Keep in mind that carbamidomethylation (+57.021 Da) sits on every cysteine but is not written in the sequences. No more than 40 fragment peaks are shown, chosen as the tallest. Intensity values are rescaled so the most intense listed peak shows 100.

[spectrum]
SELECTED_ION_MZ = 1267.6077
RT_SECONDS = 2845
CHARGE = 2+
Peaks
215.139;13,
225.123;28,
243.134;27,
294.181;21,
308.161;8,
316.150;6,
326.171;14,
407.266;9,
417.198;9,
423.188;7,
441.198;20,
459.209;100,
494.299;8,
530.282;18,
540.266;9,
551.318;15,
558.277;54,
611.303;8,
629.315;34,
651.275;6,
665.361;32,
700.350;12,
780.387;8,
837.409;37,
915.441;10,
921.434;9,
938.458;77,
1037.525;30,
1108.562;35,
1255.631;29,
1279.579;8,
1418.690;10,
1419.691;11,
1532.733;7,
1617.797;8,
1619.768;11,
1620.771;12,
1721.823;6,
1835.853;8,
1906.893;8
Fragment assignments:
ion	m/z
y2 +FK	294.181
y3 +L	407.266
y4 +S	494.299
y5 +G	551.318
y6 +N	665.361
y7 +D	780.387
y8 +G	837.409
y9 +T	938.458
y10 +V	1037.525
y11 +A	1108.562
y12 +F	1255.631
y13 +Y	1418.690
y14 +N	1532.733
y15 +S	1619.768
b2 +[Acetyl]-VT	243.134
b4 +TD	459.209
b5 +V	558.277
b6 +A	629.315
b7 +A	700.350
b9 +NT	915.441
b12 +SNY	1279.579
y9-NH3	921.434
b2-H2O	225.123
b3-H2O	326.171
b4-H2O	441.198
b5-H2O	540.266
b6-H2O	611.303
a2	215.139
a5	530.282
internal TDV	316.150
internal TTDV	417.198
y13 iso1	1419.691
y15 iso1	1620.771
What it could be:
  [Acetyl]-VTTDVAANTSNYFAVTGDNGSLFK	0.90
Mass error: +1.4 ppm
Matched intensity: 93%
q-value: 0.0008
Source protein: LVIVD repeat protein (Fjoh_2960, A5FFN4)
Position in protein: 198-221
Protein's organism: Flavobacterium johnsoniae
Precursor neutral mass: 2533.201 Da

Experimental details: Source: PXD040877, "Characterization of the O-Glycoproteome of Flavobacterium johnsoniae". The sample derives from Flavobacterium johnsoniae UW101. Experimental condition: strain: UW101; extract: SDS-PAGE gel bands, trypsin digest. Digestion was done with trypsin. Measurements were performed with Orbitrap Fusion Lumos as the instrument.